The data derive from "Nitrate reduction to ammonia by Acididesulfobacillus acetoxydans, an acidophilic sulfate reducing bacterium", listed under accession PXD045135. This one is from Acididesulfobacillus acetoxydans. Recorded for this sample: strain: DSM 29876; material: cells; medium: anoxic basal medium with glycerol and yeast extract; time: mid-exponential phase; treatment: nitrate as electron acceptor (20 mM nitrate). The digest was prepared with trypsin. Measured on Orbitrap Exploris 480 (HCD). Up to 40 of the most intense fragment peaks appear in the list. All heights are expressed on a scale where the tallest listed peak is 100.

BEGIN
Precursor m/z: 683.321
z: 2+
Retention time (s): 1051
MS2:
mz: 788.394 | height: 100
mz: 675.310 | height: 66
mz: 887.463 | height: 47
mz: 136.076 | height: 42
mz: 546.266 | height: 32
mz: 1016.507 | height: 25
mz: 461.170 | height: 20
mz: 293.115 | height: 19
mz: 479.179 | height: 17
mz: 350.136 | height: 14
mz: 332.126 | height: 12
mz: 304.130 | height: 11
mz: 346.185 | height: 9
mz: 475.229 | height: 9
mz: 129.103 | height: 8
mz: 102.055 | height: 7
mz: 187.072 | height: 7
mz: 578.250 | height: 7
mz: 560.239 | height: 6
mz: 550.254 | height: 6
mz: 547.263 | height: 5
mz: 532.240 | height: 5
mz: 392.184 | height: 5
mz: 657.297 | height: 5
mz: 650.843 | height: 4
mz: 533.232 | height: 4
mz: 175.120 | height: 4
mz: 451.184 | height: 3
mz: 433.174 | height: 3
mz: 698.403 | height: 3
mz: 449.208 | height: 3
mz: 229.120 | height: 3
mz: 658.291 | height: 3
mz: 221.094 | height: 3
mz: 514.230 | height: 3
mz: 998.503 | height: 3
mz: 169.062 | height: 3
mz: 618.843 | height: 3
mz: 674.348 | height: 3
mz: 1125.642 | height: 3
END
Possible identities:
  EGYEVIEAENGR 99%
Share of listed intensity explained: 89%
Cleavages seen: 9 of 11
Protein: Stage 0 sporulation protein A homolog (DEACI_3348, A0A8S0W9K8)
Order not fixed by the main ion series: E1-G2, N10-G11
Fragment annotation: 788.394 -> y7, 675.310 -> y6, 887.463 -> y8, 136.076 -> immonium Y, 546.266 -> y5, 1016.507 -> y9, 461.170 -> b4-18, 293.115 -> YE internal, 479.179 -> b4, 350.136 -> b3, 332.126 -> b3-18, 346.185 -> y3, 475.229 -> y4, 102.055 -> a1, 187.072 -> b2, 578.250 -> b5, 560.239 -> b5-18, 550.254 -> a5, 392.184 -> YEV internal, 657.297 -> y6-18, 175.120 -> y1, 451.184 -> a4, 449.208 -> GYEV internal, 229.120 -> EV internal, 221.094 -> GY internal, 998.503 -> y9-18, 169.062 -> b2-18